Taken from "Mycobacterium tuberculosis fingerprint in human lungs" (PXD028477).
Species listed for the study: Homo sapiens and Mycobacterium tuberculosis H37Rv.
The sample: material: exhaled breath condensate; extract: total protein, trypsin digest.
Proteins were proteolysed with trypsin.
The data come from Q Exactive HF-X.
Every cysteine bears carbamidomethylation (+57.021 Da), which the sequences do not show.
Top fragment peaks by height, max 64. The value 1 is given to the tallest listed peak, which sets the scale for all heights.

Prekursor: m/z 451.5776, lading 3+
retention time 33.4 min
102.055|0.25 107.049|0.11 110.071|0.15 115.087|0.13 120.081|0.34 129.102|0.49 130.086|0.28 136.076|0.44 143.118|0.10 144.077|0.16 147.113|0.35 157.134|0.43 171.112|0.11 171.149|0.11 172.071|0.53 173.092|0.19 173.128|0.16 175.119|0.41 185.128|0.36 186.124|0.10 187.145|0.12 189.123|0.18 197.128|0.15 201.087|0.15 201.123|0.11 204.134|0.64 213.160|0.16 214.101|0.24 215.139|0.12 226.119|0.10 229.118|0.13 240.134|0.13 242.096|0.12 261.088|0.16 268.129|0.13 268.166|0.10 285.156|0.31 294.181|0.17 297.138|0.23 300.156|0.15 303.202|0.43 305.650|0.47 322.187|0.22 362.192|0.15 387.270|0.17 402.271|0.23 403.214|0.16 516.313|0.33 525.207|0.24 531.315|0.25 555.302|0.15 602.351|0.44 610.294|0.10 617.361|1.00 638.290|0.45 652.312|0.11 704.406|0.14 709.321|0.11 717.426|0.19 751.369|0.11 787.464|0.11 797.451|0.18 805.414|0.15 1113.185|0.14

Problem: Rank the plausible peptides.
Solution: GSNHELLAEVVGK - near certain, 99%

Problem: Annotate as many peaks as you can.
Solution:
102.055 Imm-E
110.071 Imm-H
129.102 y1-18
130.086 y1-17
147.113 y1
186.124 y2-18
204.134 y2
300.156 int. AEV
303.202 y3
402.271 y4
525.207 b5
531.315 y5
602.351 y6
610.294 a6
638.290 b6
751.369 b7

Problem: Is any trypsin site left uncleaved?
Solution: None.

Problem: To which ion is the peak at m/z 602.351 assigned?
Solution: The signal at m/z 602.351 corresponds to y6, namely the last 6 residues (AEVVGK), charge 1+.